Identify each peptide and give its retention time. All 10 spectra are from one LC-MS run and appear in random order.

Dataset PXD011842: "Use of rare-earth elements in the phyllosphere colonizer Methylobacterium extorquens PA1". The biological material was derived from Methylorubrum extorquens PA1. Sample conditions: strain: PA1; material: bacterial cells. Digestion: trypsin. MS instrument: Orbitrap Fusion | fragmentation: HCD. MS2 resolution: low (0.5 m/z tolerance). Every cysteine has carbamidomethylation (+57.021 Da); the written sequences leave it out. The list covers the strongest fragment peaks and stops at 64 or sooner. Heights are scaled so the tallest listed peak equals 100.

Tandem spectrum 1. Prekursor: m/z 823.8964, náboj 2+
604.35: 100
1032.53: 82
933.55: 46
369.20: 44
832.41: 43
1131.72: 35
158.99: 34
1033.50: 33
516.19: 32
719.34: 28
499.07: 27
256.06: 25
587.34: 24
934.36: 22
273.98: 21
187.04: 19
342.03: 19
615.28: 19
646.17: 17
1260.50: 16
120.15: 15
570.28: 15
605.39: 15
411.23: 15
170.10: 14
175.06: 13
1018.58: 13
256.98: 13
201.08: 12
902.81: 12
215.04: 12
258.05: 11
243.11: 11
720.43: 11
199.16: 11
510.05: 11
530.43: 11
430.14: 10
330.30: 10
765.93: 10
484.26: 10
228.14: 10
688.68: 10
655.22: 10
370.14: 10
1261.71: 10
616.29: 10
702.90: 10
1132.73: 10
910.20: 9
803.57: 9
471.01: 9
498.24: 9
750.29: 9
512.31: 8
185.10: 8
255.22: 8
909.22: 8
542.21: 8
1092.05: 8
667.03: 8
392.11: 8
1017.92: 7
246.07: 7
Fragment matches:
175.06 → y(1) +R
604.35 → y(5)
719.34 → y(6) +D
832.41 → y(7) +L
933.55 → y(8) +T
1032.53 → y(9) +V
1131.72 → y(10) +V
1260.50 → y(11) +E
273.98 → b(2) +WS
516.19 → b(4) +IE
615.28 → b(5) +V
256.06 → b(2)-18
369.20 → b(3)-18
498.24 → b(4)-18
246.07 → a(2)
587.34 → a(5) or y(5)-17
370.14 → b(3)-18 13C
605.39 → y(5) 13C
616.29 → b(5) 13C
720.43 → y(6) 13C
934.36 → y(8) 13C
1033.50 → y(9) 13C
1132.73 → y(10) 13C
Proposed peptide: WSIEVVTLDGPCDR, probability 0.99
Eluted at 80.1 min

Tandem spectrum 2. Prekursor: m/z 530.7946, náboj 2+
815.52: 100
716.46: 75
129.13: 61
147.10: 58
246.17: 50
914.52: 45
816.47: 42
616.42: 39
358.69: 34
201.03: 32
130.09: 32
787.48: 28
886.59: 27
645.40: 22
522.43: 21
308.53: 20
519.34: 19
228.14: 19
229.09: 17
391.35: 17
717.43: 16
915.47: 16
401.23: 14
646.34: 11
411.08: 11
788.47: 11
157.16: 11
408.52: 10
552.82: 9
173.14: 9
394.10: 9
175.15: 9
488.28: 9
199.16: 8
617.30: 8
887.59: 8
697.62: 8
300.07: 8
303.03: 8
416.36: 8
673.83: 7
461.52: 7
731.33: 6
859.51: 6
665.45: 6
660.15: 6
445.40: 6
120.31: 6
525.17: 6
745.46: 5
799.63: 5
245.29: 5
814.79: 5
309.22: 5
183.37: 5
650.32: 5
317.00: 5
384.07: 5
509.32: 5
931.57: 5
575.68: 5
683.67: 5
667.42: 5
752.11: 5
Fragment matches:
147.10 → y(1) +K
246.17 → y(2) +V
416.36 → y(4) +AV
401.23 → b(3) +RED
645.40 → b(5) +ML
716.46 → b(6) +A
358.69 → b(6)^2
815.52 → b(7) +V
408.52 → b(7)^2
914.52 → b(8) +V
228.14 → y(2)-18
384.07 → b(3)-17
129.13 → a(1)
787.48 → a(7)
886.59 → y(8)-18 or a(8)
646.34 → b(5) 13C
717.43 → b(6) 13C
816.47 → b(7) 13C
915.47 → b(8) 13C
Proposed peptide: REDMLAVVK, probability 0.99
Eluted at 34.9 min

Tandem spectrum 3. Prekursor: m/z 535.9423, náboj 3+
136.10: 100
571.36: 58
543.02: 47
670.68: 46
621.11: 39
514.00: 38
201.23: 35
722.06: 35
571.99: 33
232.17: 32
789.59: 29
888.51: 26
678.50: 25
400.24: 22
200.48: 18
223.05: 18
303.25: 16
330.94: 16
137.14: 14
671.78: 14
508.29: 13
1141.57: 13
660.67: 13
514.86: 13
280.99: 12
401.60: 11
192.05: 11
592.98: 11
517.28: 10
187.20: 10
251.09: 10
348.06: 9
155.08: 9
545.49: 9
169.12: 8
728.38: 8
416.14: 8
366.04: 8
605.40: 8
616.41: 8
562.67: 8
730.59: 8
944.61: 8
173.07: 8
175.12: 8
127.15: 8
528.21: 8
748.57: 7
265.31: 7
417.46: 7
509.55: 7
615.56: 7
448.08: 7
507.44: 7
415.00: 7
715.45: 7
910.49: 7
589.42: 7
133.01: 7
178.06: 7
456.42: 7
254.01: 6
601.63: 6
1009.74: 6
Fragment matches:
175.12 → y(1) +R
303.25 → y(2) +K
416.14 → y(3) +L
545.49 → y(4) +E
330.94 → y(5)^2 +D
789.59 → y(6) +E
888.51 → y(7) +V
543.02 → y(9)^2 +PV
1141.57 → y(10) +G
571.36 → y(10)^2
621.11 → y(11)^2 +V
678.50 → y(12)^2 +D
722.06 → y(13)^2 +S
251.09 → b(2) +YS
366.04 → b(3) +D
348.06 → b(3)-18
400.24 → b(8)-18^2
223.05 → a(2)
136.10 → imm Y
Proposed peptide: YSDVGPVVEDELKR, probability 0.99
Eluted at 47.7 min

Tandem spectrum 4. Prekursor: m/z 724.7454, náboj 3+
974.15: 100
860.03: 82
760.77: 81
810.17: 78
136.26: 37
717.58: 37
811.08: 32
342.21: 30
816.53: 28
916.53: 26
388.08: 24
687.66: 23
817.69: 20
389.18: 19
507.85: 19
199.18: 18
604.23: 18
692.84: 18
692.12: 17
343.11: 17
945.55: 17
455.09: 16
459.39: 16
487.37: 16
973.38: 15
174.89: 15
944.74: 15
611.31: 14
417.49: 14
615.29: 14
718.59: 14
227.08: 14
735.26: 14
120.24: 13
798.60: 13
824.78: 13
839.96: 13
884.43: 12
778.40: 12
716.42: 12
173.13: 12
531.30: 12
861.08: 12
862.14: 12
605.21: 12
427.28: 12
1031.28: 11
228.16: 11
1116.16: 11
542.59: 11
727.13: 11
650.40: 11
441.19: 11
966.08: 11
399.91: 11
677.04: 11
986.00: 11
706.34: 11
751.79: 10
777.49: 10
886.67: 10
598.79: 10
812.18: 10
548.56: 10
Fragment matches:
174.89 → y(1) +R
692.12 → y(11)^2
760.77 → y(12)^2 +H
810.17 → y(13)^2 +V
973.38 → y(16)^2 +DLV
227.08 → b(2) +LL
342.21 → b(3) +D
455.09 → b(4) +L
136.26 → imm Y
Proposed peptide: LLDLVVHALYSDREIFLR, probability 0.99
Eluted at 95.2 min

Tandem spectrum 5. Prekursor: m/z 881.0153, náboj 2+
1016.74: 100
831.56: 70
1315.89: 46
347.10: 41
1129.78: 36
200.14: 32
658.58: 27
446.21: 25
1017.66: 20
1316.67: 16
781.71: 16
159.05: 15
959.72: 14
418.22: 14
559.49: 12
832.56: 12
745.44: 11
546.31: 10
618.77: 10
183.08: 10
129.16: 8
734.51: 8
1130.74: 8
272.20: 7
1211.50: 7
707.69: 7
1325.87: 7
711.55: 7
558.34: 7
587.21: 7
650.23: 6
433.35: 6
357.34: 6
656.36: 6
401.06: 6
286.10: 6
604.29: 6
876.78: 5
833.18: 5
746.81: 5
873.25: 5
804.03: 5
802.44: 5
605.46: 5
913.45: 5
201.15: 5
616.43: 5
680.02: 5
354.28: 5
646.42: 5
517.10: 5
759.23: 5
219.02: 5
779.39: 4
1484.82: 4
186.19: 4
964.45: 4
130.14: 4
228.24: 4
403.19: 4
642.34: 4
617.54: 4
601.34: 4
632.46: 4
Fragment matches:
734.51 → y(6)
831.56 → y(7) +P
959.72 → y(8) +K
1016.74 → y(9) +G
1129.78 → y(10) +L
1315.89 → y(11) +W
658.58 → y(11)^2
781.71 → y(13)^2 +FV
200.14 → b(2) +AQ
347.10 → b(3) +F
446.21 → b(4) +V
632.46 → b(5) +W
745.44 → b(6) +L
802.44 → b(7) +G
646.42 → y(5)-17
183.08 → b(2)-17
913.45 → b(8)-17
418.22 → a(4)
604.29 → a(5)
159.05 → imm W
832.56 → y(7) 13C
1017.66 → y(9) 13C
1130.74 → y(10) 13C
Proposed peptide: AQFVWLGKPAIYLVR, probability 0.99
Eluted at 78.9 min

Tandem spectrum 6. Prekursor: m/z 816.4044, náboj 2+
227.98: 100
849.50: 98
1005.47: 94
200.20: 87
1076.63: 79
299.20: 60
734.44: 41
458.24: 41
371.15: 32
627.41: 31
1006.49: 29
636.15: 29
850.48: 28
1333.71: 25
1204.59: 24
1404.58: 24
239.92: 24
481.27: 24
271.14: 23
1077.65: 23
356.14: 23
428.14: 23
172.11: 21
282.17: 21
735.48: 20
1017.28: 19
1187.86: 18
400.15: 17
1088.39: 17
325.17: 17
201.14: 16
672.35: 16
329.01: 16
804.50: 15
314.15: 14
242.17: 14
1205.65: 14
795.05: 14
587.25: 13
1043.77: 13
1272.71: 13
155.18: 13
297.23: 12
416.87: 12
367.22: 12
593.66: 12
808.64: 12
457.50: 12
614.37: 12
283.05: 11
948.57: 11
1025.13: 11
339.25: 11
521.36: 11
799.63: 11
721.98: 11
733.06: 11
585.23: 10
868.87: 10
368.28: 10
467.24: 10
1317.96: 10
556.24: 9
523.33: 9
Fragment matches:
371.15 → y(3) +PVR
458.24 → y(4) +S
587.25 → y(5) +E
734.44 → y(6) +F
849.50 → y(7) +D
948.57 → y(8) +V
1005.47 → y(9) +G
1076.63 → y(10) +A
1204.59 → y(11) +Q
1333.71 → y(12) +E
1404.58 → y(13) +A
227.98 → b(2) +NL
299.20 → b(3) +A
428.14 → b(4) +E
556.24 → b(5) +Q
627.41 → b(6) +A
282.17 → b(3)-17
200.20 → a(2)
271.14 → a(3)
400.15 → a(4)
735.48 → y(6) 13C
850.48 → y(7) 13C
1006.49 → y(9) 13C
1077.65 → y(10) 13C
1205.65 → y(11) 13C
Proposed peptide: NLAEQAGVDFESPVR, probability 0.99
Eluted at 62.8 min

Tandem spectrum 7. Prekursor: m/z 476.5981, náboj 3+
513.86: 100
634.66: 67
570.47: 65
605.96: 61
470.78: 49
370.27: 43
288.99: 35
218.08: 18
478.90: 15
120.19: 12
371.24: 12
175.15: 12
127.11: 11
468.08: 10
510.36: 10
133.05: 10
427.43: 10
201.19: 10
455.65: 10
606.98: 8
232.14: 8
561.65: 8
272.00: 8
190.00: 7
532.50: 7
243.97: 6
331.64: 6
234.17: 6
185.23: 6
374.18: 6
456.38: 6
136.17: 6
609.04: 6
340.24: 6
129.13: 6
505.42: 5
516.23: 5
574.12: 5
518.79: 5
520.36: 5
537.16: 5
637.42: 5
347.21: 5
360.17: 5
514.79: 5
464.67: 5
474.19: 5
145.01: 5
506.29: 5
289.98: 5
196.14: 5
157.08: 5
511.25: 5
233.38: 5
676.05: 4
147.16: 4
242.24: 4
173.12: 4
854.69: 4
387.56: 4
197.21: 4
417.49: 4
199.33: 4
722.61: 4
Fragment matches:
175.15 → y(1) +R
370.27 → y(6)^2
513.86 → y(9)^2 +ATD
570.47 → y(10)^2 +L
605.96 → y(11)^2 +A
634.66 → y(12)^2 +G
218.08 → b(2) +CG
288.99 → b(3) +A
510.36 → y(4)-17
133.05 → a(1)
190.00 → a(2)
470.78 → precursor-18^3
511.25 → y(4)-17 13C
Proposed peptide: CGALATDIVRPVR, probability 0.99
Eluted at 42.8 min

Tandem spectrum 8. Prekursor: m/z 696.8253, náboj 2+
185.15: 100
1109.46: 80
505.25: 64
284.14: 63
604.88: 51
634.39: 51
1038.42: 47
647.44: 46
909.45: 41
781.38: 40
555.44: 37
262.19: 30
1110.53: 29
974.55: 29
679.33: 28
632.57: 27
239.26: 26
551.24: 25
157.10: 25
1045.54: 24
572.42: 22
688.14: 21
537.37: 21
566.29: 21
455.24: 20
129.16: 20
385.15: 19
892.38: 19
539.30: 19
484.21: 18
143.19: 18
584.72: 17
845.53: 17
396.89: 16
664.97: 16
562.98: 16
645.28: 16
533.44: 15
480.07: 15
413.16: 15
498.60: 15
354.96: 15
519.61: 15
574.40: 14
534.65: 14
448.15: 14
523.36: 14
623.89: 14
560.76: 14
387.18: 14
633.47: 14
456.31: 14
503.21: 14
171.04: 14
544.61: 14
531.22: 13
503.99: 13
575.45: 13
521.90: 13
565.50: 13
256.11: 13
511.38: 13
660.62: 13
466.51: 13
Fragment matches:
262.19 → y(2) +SR
448.15 → y(4) +GE
505.25 → y(5) +G
634.39 → y(6) +E
781.38 → y(7) +M[+15.9949]
909.45 → y(8) +Q
455.24 → y(8)^2
1038.42 → y(9) +E
1109.46 → y(10) +A
555.44 → y(10)^2
604.88 → y(11)^2 +V
185.15 → b(2) +LA
284.14 → b(3) +V
484.21 → b(5) +AE
892.38 → y(8)-17
157.10 → y(1)-18 or a(2)
688.14 → precursor-18^2
1110.53 → y(10) 13C
Proposed peptide: LAVAEQM[+15.9949]EGGESR, probability 0.99
Eluted at 22.9 min

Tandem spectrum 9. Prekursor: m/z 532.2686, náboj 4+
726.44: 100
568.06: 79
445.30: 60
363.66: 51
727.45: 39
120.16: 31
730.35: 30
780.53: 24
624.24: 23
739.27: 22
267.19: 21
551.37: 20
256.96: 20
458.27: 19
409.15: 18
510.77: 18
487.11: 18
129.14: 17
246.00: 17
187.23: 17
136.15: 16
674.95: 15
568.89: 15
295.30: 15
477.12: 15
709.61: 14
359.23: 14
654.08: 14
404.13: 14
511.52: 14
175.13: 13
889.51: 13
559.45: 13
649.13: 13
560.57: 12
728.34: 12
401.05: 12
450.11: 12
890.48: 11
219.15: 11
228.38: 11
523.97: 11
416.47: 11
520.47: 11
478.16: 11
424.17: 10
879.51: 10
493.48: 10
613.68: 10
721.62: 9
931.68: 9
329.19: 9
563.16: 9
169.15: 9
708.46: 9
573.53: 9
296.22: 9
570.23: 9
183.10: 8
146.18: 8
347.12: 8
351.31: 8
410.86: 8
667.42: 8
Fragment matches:
175.13 → y(1) +R
347.12 → y(3) +GD
726.44 → y(7)
363.66 → y(7)^2
889.51 → y(8) +Y
445.30 → y(8)^2
568.06 → y(10)^2 +NM
674.95 → y(12)^2 +TL
739.27 → y(14)^2 +GA
129.14 → b(2) +AG
404.13 → b(4) +QF
551.37 → b(5) +F
879.51 → b(9)
329.19 → y(3)-18
458.27 → y(4)-17
708.46 → y(7)-18
624.24 → y(11)^2 or y(17)^3
120.16 → imm F
136.15 → imm Y
727.45 → y(7) 13C
Proposed peptide: AGQFFVGATLNMYPGPKGDR, probability 0.99
Eluted at 69.3 min

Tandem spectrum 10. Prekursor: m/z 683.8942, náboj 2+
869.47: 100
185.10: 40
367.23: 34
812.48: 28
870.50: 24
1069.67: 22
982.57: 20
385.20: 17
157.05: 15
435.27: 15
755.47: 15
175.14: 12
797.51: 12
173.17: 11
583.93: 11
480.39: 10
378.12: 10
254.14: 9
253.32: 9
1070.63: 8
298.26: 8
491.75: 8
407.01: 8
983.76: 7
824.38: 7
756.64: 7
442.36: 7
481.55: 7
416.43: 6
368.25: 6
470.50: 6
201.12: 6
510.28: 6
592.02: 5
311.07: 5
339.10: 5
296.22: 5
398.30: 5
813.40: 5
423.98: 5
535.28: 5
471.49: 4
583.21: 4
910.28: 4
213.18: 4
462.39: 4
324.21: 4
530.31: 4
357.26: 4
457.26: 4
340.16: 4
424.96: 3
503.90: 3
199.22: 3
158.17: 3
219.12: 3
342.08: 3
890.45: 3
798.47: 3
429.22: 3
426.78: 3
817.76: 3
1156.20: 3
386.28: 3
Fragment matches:
175.14 → y(1) +R
416.43 → y(4) +GAI
530.31 → y(5) +N
755.47 → y(7) +PQ
378.12 → y(7)^2
812.48 → y(8) +G
869.47 → y(9) +G
435.27 → y(9)^2
982.57 → y(10) +L
1069.67 → y(11) +S
535.28 → y(11)^2
592.02 → y(12)^2 +L
185.10 → b(2) +AL
298.26 → b(3) +L
385.20 → b(4) +S
398.30 → y(4)-18
367.23 → b(4)-18
480.39 → b(5)-18
357.26 → a(4)
157.05 → y(1)-18 or a(2)
386.28 → b(4) 13C
756.64 → y(7) 13C
813.40 → y(8) 13C
870.50 → y(9) 13C
983.76 → y(10) 13C
1070.63 → y(11) 13C
Proposed peptide: ALLSLGGPQNGAIR, probability 0.99
Eluted at 58.5 min